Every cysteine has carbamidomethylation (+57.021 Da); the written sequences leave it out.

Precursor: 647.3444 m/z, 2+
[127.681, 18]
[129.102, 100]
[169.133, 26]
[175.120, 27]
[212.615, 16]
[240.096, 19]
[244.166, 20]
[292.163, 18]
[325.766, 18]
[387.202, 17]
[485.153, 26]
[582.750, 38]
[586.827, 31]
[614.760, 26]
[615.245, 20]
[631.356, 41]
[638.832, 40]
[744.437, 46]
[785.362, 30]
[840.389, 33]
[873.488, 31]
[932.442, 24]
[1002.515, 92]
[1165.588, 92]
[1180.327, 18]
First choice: KYEELQVTAGR, firm, 99%
Chemical formula: C56H92N16O19
Precursor error: +1.4 ppm
Observed mass: 1292.674 Da
Order not fixed by the main ion series: Q6-G10
Annotated peaks:
175.120 y_1
292.163 b_2
387.202 y_4-NH3
631.356 y_6
638.832 prec-NH3²⁺
744.437 y_7
873.488 y_8
1002.515 y_9
1165.588 y_10

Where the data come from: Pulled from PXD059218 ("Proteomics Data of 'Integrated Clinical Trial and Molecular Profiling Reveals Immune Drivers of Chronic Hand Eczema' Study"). The specimen is from Homo sapiens. Sample details: material: skin. The peptides come from proteins digested with trypsin. Data were collected with HCD fragmentation on Orbitrap Exploris 480.